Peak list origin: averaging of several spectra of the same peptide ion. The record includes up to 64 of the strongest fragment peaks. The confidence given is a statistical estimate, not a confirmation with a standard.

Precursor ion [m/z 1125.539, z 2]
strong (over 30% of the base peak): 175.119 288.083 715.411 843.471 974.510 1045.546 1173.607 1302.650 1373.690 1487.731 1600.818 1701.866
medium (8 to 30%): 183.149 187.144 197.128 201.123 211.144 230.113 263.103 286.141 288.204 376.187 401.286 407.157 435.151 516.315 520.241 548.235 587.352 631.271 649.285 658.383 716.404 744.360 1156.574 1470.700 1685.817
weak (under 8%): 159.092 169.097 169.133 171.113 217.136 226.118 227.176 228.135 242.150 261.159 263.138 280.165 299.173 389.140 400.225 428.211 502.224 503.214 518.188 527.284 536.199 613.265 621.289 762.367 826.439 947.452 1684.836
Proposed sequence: GDDFITLN(deam)AEQAMQGAADILR
Estimated confidence: firm, 99%
PTMs: deamidation on N8
Formula: C95H152N26O35S
Theoretical neutral mass: 2249.0634 Da
Bonds covered: 18 of 20
Protein match: NADH-quinone oxidoreductase subunit G (nuoG, P33602)
Location: 287-307
Stretches of unproven order: G1-D3
Fragment annotation:
y1: 175.119
y2: 288.204
y3: 401.286
y4: 516.315
y5: 587.352
y6: 658.383
y7: 715.411
y8: 843.471
y9: 974.510
y10: 1045.546
y11: 1173.607
y12: 1302.650
y13: 1373.690
b3: 288.083
b4: 435.151
b5: 548.235
b6: 649.285
b7: 762.367
y8-NH3: 826.439
y11-NH3: 1156.574
y14-H2O: 1470.700
y16-H2O: 1684.836
y16-NH3: 1685.817
b6-H2O: 631.271
b7-H2O: 744.360
a4: 407.157
a5: 520.241
a6: 621.289
int. IL: 227.176
int. FI: 261.159
int. DF: 263.103
int. DFI: 376.187
y7 M+1: 716.404

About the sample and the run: This sample is of Escherichia coli origin. The method of fragmentation was HCD.